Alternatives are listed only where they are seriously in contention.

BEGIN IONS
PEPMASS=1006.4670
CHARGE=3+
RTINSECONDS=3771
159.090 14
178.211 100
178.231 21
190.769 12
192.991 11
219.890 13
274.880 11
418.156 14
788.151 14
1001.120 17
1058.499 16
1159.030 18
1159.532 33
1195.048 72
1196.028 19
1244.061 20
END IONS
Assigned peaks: 1058.499 [y10] | 1159.532 [y11] | 1159.030 [y21 2+] | 418.156 [b3] | 159.090 [W immonium]
Interpretation: WAC[Carbamidomethyl]LVAGGSK[GG]YSEFTSTTSGTGHNQTR
Chance of being right: 60%
Also possible: anything else 40%

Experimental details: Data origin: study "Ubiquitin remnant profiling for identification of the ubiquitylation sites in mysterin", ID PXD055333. The sample was taken from Homo sapiens. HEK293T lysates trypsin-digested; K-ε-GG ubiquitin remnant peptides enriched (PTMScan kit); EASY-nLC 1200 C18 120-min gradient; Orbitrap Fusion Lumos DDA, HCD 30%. Conditions of this sample: strain: HEK293T; material: cells; extract: K-ε-GG ubiquitin remnant peptide enrichment. For digestion, trypsin was used. Acquisition details: instrument Orbitrap Fusion Lumos, fragmentation HCD.